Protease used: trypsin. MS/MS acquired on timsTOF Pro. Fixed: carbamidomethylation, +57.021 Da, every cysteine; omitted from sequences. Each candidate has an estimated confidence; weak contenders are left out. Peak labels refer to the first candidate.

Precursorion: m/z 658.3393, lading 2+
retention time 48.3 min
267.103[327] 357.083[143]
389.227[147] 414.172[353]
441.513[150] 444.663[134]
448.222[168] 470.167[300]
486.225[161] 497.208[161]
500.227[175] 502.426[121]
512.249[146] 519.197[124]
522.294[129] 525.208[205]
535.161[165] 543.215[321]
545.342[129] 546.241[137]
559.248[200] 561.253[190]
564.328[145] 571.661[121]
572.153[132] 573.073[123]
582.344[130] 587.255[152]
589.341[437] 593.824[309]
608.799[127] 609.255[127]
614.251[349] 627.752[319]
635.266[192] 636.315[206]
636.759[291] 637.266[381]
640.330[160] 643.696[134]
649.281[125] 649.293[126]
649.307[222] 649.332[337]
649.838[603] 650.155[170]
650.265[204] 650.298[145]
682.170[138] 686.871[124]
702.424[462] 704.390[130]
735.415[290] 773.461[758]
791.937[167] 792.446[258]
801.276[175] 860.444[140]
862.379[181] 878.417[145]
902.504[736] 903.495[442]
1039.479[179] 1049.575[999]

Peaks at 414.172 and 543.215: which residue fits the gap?
The peaks are 129.043 apart, matching glutamate (E) with residue mass 129.043.

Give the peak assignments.
589.341 y5 | 702.424 y6 +I | 773.461 y7 +A | 902.504 y8 +E | 1049.575 y9 +F | 593.824 y10(2+) +H | 267.103 b2 +EH | 414.172 b3 +F | 543.215 b4 +E | 614.251 b5 +A | 525.208 b4-H2O | 649.332 prec-H2O(2+)

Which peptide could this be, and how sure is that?
EHFEAIMAVLR [99%]

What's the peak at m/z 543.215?
mz=543.215; ion=b4; description=the first 4 residues (EHFE), charge 1+

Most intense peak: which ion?
At m/z 1049.575: y9, corresponding to the last 9 residues (FEAIMAVLR), charge 1+.